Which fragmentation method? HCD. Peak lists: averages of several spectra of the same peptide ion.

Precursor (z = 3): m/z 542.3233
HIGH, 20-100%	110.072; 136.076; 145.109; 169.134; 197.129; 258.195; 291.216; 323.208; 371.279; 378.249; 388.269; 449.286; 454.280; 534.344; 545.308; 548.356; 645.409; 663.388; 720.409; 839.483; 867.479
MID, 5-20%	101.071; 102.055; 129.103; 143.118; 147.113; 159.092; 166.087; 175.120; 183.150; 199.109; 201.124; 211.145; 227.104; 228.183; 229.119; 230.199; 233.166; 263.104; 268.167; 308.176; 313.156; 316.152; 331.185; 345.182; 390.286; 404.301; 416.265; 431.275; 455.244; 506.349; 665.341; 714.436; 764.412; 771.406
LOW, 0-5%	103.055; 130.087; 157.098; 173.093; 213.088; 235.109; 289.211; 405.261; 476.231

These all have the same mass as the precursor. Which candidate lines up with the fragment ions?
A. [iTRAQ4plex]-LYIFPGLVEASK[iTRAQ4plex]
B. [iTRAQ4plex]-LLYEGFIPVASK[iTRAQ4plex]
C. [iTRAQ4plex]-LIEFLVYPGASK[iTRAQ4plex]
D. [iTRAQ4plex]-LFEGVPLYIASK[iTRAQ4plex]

It is B, [iTRAQ4plex]-LLYEGFIPVASK[iTRAQ4plex].

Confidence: confident, 99%
Annotation:
449.286 y3+
291.216 y1+
720.409 b5+
645.409 y5+
169.134 internal PV-CO
378.249 y2+
136.076 Imm-Y
548.356 y4+
839.483 a6+
371.279 b2+
145.109 cleaved tag
323.208 y5++
867.479 b6+
197.129 internal PV
258.195 b1+
534.344 b3+
663.388 b4+
183.150 internal IP-CO
506.349 a3+
102.055 Imm-E
230.199 a1+
268.167 internal PVA
211.145 internal IP
431.275 y3-H2O+